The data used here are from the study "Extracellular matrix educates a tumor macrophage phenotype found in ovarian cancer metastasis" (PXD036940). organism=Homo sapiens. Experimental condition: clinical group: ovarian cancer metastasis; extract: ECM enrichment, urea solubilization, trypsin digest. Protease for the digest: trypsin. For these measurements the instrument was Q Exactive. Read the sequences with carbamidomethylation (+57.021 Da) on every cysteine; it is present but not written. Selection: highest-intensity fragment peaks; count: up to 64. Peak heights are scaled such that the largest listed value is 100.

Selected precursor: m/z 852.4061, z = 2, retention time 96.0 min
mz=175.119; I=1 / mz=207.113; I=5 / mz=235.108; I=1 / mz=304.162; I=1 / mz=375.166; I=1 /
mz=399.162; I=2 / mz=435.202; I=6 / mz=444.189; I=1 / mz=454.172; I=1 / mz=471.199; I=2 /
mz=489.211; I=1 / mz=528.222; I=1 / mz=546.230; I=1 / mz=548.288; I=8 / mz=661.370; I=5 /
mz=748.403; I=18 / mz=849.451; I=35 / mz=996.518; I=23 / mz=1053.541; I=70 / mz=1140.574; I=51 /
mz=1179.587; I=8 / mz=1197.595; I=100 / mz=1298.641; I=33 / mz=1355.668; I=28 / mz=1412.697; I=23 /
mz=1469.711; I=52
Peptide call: SFGGGTGSGFTSLLMER
ID confidence: 0.99
PTMs: none; Theoretical neutral mass: 1702.7985 Da; Precursor error: -0.5 ppm; Bond coverage: 15 of 16; Observed mass: 1702.798 Da; Order taken from the database: S1-F2
Peaks accounted for: 175.119 (y1); 207.113 (a2); 235.108 (b2); 304.162 (y2); 435.202 (y3); 489.211 (b6-H2O); 546.230 (b7-H2O); 548.288 (y4); 661.370 (y5); 748.403 (y6); 849.451 (y7); 996.518 (y8); 1053.541 (y9); 1140.574 (y10); 1179.587 (y11-H2O); 1197.595 (y11); 1298.641 (y12); 1355.668 (y13); 1412.697 (y14); 1469.711 (y15)